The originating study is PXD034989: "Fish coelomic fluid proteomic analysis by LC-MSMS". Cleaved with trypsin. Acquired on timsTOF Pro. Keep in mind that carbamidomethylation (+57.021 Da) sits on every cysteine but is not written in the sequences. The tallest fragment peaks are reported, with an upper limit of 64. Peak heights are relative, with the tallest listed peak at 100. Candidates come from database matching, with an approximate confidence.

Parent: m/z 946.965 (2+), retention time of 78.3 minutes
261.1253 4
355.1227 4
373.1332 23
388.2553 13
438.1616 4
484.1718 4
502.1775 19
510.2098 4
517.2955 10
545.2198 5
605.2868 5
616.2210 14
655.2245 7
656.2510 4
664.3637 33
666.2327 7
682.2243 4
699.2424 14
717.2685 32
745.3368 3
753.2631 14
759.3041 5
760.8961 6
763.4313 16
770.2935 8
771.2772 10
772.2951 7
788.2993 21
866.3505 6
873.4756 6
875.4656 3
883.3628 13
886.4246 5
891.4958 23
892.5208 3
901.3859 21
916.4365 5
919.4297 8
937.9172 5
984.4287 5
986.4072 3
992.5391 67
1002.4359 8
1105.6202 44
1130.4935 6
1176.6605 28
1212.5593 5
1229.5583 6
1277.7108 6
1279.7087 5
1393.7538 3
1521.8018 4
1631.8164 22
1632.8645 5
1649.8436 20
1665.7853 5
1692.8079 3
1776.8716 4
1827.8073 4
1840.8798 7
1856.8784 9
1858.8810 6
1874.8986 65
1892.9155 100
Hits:
* NEEENTALTQVFEGALK, 0.99
Molecular formula: C81H129N21O31
Calculated mass: 1891.9163 Da
Matched intensity: 69%
Cleavages seen: 12 of 16
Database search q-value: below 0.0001
Measured neutral mass: 1891.915 Da
Assigned peaks: 355.1227 b3-H2O; 373.1332 b3; 388.2553 y4; 484.1718 b4-H2O; 502.1775 b4; 517.2955 y5; 616.2210 b5; 664.3637 y6; 717.2685 b6; 760.8961 y14^2; 763.4313 y7; 770.2935 b7-H2O; 771.2772 b7-NH3; 788.2993 b7; 873.4756 y8-H2O; 891.4958 y8; 901.3859 b8; 984.4287 b9-H2O; 992.5391 y9; 1002.4359 b9; 1105.6202 y10; 1130.4935 b10; 1176.6605 y11; 1229.5583 b11; 1277.7108 y12; 1631.8164 y15-H2O; 1649.8436 y15; 1892.9155 precursor